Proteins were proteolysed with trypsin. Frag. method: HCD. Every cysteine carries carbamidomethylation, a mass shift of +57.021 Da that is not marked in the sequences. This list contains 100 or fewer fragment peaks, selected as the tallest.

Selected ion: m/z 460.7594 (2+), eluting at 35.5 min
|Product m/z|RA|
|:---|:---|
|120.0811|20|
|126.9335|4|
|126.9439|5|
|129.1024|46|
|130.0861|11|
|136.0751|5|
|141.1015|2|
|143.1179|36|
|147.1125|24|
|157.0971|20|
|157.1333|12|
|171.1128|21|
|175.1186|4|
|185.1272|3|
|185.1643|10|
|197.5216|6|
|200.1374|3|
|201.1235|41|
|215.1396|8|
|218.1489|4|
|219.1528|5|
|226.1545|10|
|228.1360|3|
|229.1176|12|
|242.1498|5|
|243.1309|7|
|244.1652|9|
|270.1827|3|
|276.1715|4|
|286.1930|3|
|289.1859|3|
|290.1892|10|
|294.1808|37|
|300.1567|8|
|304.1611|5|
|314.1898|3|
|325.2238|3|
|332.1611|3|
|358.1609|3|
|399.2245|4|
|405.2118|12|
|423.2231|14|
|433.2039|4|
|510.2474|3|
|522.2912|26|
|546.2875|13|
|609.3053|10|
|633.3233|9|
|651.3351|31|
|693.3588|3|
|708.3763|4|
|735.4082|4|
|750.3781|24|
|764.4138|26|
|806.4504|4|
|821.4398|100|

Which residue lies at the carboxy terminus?
That is lysine (K).

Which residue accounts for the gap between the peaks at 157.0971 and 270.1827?
Gap 113.0856: leucine or isoleucine (L/I), residue mass 113.0841.

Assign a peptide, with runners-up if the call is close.
VGLEVEFK
Match confidence: 99%

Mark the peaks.
821.4398 y7, 129.1024 a2, 201.1235 internal EV-CO, 294.1808 y2, 143.1179 internal GL-CO, 651.3351 y5, 764.4138 y6, 522.2912 y4, 147.1125 y1, 171.1128 internal GL, 120.0811 immonium F, 157.0971 b2, 423.2231 y3, 229.1176 internal EV, 405.2118 y3-H2O, 130.0861 y1-NH3, 633.3233 y5-H2O, 300.1567 internal GLE, 276.1715 y2-H2O, 399.2245 b4, 358.1609 internal EVE, 270.1827 b3

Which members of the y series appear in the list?
y1, y2, y3, y4, y5, y6 and y7.

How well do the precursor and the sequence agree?
Taking 460.7580 as the calculated m/z, the error equals +3.0 ppm.

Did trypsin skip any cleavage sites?
It has none.

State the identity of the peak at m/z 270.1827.
Ion b3 is the peak at m/z 270.1827: the first 3 residues (VGL), charge 1+.